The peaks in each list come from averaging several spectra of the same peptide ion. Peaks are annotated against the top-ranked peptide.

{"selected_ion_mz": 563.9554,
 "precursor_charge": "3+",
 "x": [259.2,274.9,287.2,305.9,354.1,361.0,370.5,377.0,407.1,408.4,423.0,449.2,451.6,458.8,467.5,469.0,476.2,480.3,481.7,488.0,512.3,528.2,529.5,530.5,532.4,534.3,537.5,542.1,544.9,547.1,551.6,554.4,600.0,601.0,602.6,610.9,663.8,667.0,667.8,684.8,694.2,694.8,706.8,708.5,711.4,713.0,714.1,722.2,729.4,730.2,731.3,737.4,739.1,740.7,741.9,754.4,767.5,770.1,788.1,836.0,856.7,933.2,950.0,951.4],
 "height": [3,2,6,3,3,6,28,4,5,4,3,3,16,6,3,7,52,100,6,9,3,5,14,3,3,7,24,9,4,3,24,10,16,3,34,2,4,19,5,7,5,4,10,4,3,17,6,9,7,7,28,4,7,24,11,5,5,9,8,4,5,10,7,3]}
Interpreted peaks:
451.6 → y7++
469.0 → b4-H2O
476.2 → b8++
480.3 → y8++
488.0 → y12+++
600.0 → b5-H2O
601.0 → b5-H2O isotope
602.6 → y10++
667.0 → y11++
713.0 → b6-H2O
714.1 → b6-H2O isotope
722.2 → y6-NH3 or y12-H2O++
731.3 → y12++ or b6
770.1 → b7-H2O
788.1 → b7
933.2 → b8-H2O
Proposed peptides: {"EVEEMIGYEIPKPR": 0.90}
Monoisotopic mass: 1688.8444 Da
Taxon: Escherichia coli
Residues whose order the peaks leave open: E1-V2, M5-I6, E9-R14

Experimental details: Species sampled: Escherichia coli. Precursor fragmentation: CID. Expect fragment mass errors of up to 0.5 m/z.